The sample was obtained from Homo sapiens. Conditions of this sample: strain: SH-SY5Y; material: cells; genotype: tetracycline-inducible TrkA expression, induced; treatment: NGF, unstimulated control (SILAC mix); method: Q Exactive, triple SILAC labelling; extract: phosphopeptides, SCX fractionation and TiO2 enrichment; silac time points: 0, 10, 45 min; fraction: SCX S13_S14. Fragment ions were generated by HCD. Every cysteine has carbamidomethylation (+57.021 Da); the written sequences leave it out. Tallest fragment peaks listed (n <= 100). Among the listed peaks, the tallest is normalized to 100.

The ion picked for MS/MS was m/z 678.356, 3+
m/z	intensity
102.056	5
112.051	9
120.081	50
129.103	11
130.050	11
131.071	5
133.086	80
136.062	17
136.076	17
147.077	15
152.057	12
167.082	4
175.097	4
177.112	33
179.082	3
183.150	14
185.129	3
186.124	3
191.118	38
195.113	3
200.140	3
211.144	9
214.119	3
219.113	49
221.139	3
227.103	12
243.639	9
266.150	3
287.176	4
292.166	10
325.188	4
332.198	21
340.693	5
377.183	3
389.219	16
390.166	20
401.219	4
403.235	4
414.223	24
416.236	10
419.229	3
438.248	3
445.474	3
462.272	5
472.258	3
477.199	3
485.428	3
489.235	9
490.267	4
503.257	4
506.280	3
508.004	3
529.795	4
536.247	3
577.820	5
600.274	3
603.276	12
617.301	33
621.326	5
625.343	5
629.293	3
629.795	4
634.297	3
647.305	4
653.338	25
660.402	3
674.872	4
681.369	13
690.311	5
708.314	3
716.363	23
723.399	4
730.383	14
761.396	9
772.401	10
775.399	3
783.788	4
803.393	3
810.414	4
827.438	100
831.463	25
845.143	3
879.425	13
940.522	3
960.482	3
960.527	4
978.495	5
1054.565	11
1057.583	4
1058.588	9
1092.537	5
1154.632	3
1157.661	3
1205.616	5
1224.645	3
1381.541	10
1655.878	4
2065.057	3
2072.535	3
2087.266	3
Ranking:
* AFLASPEYVNLPINGNGKQ selected as M+1, 90%
Modified residues: none | Elemental formula: C92H142N24O28 | Calculated monoisotopic mass: 2031.0425 Da | Matched intensity: 55% | Bond coverage: 13 of 18 | Neutral mass: 2032.046 Da (M+1 peak) | Order not fixed by the main ion series: A1-F2, P6-E7, G15-K18
Ions assigned: Imm-E = 102.056, Imm-F = 120.081, y1-NH3 = 130.050, Imm-Y = 136.076, y1 = 147.077, internal LP-CO = 183.150, internal LA = 185.129, internal GK = 186.124, a2 = 191.118, internal LP = 211.144, internal VN = 214.119, b2 = 219.113, internal PE = 227.103, internal NLP = 325.188, b3 = 332.198, internal YVN = 377.183, internal PEY = 390.166, b4 = 403.235, y8++ = 414.223, internal FLAS = 419.229, a5 = 462.272, b5-H2O = 472.258, internal SPEY = 477.199, internal PEYV = 489.235, b5 = 490.267, y5 = 503.257, y6-NH3 = 600.274, internal PEYVN = 603.276, y6 = 617.301, b7 = 716.363, y7 = 730.383, y8-NH3 = 810.414, y8 = 827.438, b8 = 879.425, y9 = 940.522, b9-H2O = 960.482, b9 = 978.495, y10 = 1054.565, b10 = 1092.537, b11 = 1205.616